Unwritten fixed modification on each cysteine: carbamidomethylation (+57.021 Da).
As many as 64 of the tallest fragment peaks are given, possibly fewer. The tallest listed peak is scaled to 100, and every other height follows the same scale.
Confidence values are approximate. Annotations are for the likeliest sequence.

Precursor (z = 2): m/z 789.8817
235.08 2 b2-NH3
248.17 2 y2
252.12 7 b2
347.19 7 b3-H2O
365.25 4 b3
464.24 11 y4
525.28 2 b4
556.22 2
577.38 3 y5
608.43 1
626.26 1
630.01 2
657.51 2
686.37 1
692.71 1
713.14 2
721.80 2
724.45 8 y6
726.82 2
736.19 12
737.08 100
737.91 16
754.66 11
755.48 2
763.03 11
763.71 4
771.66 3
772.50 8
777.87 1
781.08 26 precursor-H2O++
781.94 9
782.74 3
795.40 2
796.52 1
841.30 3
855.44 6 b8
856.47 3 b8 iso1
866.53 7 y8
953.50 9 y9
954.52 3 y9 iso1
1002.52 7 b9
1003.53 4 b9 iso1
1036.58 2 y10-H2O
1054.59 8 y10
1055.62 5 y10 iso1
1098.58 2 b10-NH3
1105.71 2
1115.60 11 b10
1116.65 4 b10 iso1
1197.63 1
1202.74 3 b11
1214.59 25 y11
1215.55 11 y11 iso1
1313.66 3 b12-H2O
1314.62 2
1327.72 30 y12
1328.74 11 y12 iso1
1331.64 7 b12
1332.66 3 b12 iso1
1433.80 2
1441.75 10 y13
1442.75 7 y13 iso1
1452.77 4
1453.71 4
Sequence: HNICTSAAFISETK (prob. 0.99)
Chemical formula: C67H107N19O23S
Share of listed intensity explained: 54%
Bonds covered: 11 of 13
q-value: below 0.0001
Organism: Eubacterium limosum
Order not fixed by the main ion series: T13-K14

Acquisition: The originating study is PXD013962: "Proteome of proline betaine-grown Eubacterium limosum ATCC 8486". Organism: Eubacterium limosum. The sample: strain: ATCC 8486; material: cells; medium: defined medium with 50 mM proline betaine; treatment: growth substrate proline betaine. Proteolysis was carried out with trypsin. Data acquired on Orbitrap Fusion. MS2 resolution: low (0.5 m/z tolerance).